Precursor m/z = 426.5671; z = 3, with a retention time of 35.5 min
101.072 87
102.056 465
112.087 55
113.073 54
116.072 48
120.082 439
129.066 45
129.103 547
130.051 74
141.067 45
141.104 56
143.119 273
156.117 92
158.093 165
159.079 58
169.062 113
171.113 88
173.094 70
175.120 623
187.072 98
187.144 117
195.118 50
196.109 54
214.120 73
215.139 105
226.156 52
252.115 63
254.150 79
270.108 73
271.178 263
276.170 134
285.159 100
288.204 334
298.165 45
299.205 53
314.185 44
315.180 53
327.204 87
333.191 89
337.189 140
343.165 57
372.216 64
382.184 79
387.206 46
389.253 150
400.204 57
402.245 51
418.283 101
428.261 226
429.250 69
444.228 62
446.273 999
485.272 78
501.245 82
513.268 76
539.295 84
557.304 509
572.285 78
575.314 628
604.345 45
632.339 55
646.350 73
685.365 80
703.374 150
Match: FKGIEGAEGTLR - 99%
PTMs: none
Chemical formula: C56H92N16O18
Calculated monoisotopic mass: 1276.6776 Da
Precursor error: +1.5 ppm
Intensity explained: 70%
Protein: Small ribosomal subunit protein bS16 (rpsP, Q8NNX3)
Position in protein: 83-94
Taxon: Corynebacterium glutamicum
Precursor neutral mass: 1276.679 Da
Order not shown by the fragments: F1-K2, E8-G9
Ions assigned: 102.056 [E immonium], 112.087 [R-NH3 immonium], 120.082 [F immonium], 129.066 [internal GA], 143.119 [internal GI-CO], 158.093 [y1-NH3], 169.062 [internal EG-H2O], 171.113 [internal GI], 175.120 [y1], 187.072 [internal EG], 187.144 [internal TL-CO], 215.139 [internal TL], 271.178 [y2-NH3], 276.170 [b2], 288.204 [y2], 299.205 [internal KGI], 315.180 [b3-H2O], 333.191 [b3], 389.253 [y3], 418.283 [a4], 428.261 [b4-H2O], 429.250 [b4-NH3], 446.273 [b4], 557.304 [b5-H2O], 575.314 [b5], 604.345 [a6], 632.339 [b6], 646.350 [y6], 685.365 [b7-H2O], 703.374 [b7]

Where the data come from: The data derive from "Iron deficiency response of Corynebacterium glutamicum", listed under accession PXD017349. Organism of origin: Corynebacterium glutamicum ATCC 13032. Recorded for this sample: strain: ATCC 13032; genotype: wild type; material: cells; medium: glucose minimal medium; time: late exponential phase; treatment: regular iron; dose: 36 µM iron. The protein sample was treated with trypsin for digestion. Recorded on TripleTOF 6600.